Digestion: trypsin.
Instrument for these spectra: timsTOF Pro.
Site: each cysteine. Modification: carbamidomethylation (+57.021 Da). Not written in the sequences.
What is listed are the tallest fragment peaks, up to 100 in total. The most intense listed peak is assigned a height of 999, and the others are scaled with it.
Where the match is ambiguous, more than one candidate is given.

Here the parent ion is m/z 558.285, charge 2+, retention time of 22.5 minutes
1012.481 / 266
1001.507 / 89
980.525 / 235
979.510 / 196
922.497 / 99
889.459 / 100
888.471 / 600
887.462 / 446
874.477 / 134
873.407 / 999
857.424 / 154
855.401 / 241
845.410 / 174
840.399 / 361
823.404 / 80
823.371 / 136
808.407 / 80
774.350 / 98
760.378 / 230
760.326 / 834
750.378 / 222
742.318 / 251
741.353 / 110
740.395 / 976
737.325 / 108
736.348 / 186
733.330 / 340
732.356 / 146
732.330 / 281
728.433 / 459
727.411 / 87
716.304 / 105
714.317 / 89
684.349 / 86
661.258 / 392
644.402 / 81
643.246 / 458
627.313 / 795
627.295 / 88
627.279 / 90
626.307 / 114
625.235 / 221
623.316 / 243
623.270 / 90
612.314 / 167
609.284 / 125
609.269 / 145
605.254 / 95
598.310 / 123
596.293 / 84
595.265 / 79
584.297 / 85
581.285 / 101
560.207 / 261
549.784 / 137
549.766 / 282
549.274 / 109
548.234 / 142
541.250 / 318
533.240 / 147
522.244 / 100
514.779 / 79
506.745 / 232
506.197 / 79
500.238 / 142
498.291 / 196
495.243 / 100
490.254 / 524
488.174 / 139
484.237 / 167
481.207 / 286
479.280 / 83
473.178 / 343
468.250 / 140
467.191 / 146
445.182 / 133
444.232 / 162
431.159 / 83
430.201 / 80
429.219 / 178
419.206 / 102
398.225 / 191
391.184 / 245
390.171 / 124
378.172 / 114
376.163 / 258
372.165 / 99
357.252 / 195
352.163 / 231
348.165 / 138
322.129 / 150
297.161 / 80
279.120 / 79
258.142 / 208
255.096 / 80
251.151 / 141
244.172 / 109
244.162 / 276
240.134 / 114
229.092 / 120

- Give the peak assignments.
  391.184,y3+ +DEK
490.254,y4+ +V
627.313,y5+ +H
740.395,y6+ +L
887.462,y7+ +F
444.232,y7++
1001.507,y8+ +N
229.092,b2+ +NN
376.163,b3+ +F
626.307,b5+ +LH
840.399,b7+ +VD
258.142,y2-H2O+
609.284,b5-NH3+
823.371,b7-NH3+
348.165,a3+
598.310,a5+
549.274,precursor-H2O++
549.766,precursor-NH3++
352.163,int(HVD)
481.207,int(HVDE)

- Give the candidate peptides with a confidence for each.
  NNFLHVDEK, very likely

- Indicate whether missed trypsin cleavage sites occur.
  Zero missed sites.

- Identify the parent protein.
  Urease (EDS130_LOCUS11544, A0A814BWJ3, Adineta ricciae), residues 250 to 258; the same sequence is also encoded elsewhere (other genes: 6).